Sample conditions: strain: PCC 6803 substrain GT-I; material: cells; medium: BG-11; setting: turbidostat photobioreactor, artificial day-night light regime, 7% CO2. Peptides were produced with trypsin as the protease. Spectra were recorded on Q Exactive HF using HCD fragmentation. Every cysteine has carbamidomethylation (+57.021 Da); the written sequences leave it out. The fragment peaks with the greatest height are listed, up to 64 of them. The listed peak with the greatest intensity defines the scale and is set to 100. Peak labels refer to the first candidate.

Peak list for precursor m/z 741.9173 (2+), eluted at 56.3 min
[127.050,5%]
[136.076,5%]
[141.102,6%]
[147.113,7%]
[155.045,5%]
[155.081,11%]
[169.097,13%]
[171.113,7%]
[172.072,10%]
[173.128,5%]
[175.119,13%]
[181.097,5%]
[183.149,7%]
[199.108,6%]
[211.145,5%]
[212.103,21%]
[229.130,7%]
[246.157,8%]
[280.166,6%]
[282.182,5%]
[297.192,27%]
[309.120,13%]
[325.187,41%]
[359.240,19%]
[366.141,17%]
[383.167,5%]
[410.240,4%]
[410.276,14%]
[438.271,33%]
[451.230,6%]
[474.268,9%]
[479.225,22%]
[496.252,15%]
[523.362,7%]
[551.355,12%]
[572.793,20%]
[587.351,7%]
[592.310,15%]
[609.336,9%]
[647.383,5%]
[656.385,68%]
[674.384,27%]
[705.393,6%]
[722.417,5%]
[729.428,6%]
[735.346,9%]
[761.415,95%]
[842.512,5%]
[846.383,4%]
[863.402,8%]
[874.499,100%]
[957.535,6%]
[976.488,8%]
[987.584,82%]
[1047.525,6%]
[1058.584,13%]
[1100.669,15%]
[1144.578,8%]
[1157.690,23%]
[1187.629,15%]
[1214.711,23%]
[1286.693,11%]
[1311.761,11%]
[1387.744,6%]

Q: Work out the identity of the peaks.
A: 175.119 -> y1; 246.157 -> y2; 359.240 -> y3; 474.268 -> y4; 587.351 -> y5; 674.384 -> y6; 761.415 -> y7; 874.499 -> y8; 987.584 -> y9; 1100.669 -> y10; 1157.690 -> y11; 1214.711 -> y12; 1311.761 -> y13; 656.385 -> y13^2+; 172.072 -> b2; 383.167 -> b5; 496.252 -> b6; 609.336 -> b7; 722.417 -> b8; 229.130 -> y2-NH3; 647.383 -> y13-H2O^2+; 155.045 -> b2-NH3; 309.120 -> b4-NH3; 366.141 -> b5-NH3; 479.225 -> b6-NH3; 592.310 -> b7-NH3; 705.393 -> b8-NH3; 155.081 -> internal PG; 171.113 -> internal GL; 212.103 -> internal NP; 325.187 -> internal PGGL; 438.271 -> internal PGGLL; 551.355 -> internal PGGLLL

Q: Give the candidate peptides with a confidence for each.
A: GNPGGLLLSSIDIAR (confidence 0.98)
Likely co-fragmented peptide: PTVETDLAQILER/2 at m/z 742.90, with 199.108 -> b2; 729.428 -> y6; 842.512 -> y7; 957.535 -> y8; 1058.584 -> y9; 1187.629 -> y10; 1286.693 -> y11; 1387.744 -> y12